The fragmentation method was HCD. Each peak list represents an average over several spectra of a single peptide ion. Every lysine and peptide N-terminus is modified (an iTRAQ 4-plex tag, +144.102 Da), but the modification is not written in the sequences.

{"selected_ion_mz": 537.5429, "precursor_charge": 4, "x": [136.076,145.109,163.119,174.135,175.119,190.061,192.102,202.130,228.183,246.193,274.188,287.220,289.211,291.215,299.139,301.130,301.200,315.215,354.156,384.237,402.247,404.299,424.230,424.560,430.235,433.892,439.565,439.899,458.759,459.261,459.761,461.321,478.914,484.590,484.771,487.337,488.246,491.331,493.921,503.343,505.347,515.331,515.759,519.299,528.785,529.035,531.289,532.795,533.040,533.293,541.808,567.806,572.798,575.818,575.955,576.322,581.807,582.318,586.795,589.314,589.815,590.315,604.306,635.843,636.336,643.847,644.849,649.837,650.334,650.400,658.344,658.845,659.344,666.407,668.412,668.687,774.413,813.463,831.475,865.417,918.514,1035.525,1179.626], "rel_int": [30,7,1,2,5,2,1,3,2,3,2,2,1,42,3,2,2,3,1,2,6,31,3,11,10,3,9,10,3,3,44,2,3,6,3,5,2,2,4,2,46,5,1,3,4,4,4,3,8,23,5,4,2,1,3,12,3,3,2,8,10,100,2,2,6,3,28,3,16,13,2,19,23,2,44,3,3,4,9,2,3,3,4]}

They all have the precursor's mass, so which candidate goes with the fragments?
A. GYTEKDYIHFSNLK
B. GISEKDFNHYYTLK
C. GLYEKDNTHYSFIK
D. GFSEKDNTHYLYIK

Option B: GISEKDFNHYYTLK. Number of matched b and y ions: 3 for A, 18 for B, 4 for C and 3 for D.

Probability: 99%
Peaks accounted for:
291.215	y1
404.299	y2
505.347	y3
668.412	y4
831.475	y5
484.771	y6++
202.130	b1
315.215	b2
402.247	b3
531.289	b4
918.514	b6
459.761	b6++
533.293	b7++
1179.626	b8
590.315	b8++
658.845	b9++
439.565	b9+++
493.921	b10+++
274.188	y1-NH3
487.337	y3-H2O
650.400	y4-H2O
813.463	y5-H2O
384.237	b3-H2O
581.807	b8-NH3++
649.837	b9-H2O++
650.334	b9-NH3++
174.135	a1
287.220	a2
533.040	prec-H2O++++
301.130	internal-HY
604.306	internal-SEKD
136.076	immonium Y
145.109	whole tag
439.899	b9+++ isotope
582.318	b8-NH3++ isotope
659.344	b9++ isotope